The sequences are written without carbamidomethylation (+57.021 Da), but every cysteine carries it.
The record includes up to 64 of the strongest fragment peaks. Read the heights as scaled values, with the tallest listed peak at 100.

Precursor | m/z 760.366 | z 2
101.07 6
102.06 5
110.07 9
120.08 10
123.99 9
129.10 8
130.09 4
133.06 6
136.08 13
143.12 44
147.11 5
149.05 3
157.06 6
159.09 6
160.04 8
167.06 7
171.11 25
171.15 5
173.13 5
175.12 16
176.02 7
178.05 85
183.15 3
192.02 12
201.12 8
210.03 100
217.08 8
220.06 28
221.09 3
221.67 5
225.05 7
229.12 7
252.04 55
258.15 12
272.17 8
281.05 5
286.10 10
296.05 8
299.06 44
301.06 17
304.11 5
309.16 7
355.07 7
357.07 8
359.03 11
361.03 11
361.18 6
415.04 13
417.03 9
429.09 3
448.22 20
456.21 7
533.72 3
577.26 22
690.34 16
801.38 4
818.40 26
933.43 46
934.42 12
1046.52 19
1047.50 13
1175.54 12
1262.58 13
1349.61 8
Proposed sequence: GLSSELDQIESGER - secure, 99%
PTMs: none | Molecular formula: C61H102N18O27 | Calculated monoisotopic mass: 1518.7162 Da | Order not shown by the fragments: G1-L2, G12-E13
Fragment assignments:
101.07 6 imm(Q)
102.06 5 imm(E)
110.07 9 n/a
120.08 10 n/a
123.99 9 n/a
129.10 8 n/a
130.09 4 n/a
133.06 6 n/a
136.08 13 n/a
143.12 44 a2
147.11 5 n/a
149.05 3 n/a
157.06 6 n/a
159.09 6 n/a
160.04 8 n/a
167.06 7 n/a
171.11 25 b2
171.15 5 n/a
173.13 5 n/a
175.12 16 y1
176.02 7 n/a
178.05 85 n/a
183.15 3 n/a
192.02 12 n/a
201.12 8 n/a
210.03 100 n/a
217.08 8 n/a
220.06 28 n/a
221.09 3 n/a
221.67 5 n/a
225.05 7 n/a
229.12 7 n/a
252.04 55 n/a
258.15 12 b3
272.17 8 n/a
281.05 5 n/a
286.10 10 internal SSE-H2O
296.05 8 n/a
299.06 44 n/a
301.06 17 n/a
304.11 5 internal SSE
309.16 7 n/a
355.07 7 n/a
357.07 8 n/a
359.03 11 n/a
361.03 11 n/a
361.18 6 y3
415.04 13 n/a
417.03 9 n/a
429.09 3 n/a
448.22 20 y4
456.21 7 b5-H2O
533.72 3 n/a
577.26 22 y5
690.34 16 y6
801.38 4 y7-NH3
818.40 26 y7
933.43 46 y8
934.42 12 n/a
1046.52 19 y9
1047.50 13 n/a
1175.54 12 y10
1262.58 13 y11
1349.61 8 y12

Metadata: The digest was prepared with trypsin. For these measurements the instrument was Orbitrap Fusion. Fragment m/z values are singly charged equivalents where a charge could be assigned, and as recorded otherwise.